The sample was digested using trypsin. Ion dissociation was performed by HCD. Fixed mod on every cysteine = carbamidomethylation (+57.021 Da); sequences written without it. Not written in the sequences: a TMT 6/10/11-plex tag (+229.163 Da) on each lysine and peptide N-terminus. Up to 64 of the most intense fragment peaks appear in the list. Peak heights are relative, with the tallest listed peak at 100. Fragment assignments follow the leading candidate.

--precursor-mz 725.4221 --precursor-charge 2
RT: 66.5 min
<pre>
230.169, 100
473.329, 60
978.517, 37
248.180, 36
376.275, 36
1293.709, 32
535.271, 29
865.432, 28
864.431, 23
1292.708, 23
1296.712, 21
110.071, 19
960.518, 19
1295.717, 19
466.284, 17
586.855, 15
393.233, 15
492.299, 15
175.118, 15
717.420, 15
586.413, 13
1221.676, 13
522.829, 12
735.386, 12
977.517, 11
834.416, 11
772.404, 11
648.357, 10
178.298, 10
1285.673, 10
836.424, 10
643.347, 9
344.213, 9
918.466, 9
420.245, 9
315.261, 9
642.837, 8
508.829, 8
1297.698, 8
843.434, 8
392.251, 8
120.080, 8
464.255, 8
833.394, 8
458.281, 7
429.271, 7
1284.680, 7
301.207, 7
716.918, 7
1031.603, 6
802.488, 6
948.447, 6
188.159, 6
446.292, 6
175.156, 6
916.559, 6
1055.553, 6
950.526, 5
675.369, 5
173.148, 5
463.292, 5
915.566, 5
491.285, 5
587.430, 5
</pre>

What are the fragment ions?
intact tag at 230.169; y1 at 376.275; a1 at 392.251; y5-NH3(2+) at 393.233; b1 at 420.245; y2 at 473.329; b2 at 535.271; y3 at 586.413; b3 at 648.357; b4 at 735.386; y5 at 802.488; b5 at 864.431; y6 at 915.566; b6 at 977.517

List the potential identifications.
1. W[Trp->Kynurenin]DLSELPK: very likely, 90%

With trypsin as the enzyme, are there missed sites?
It has none.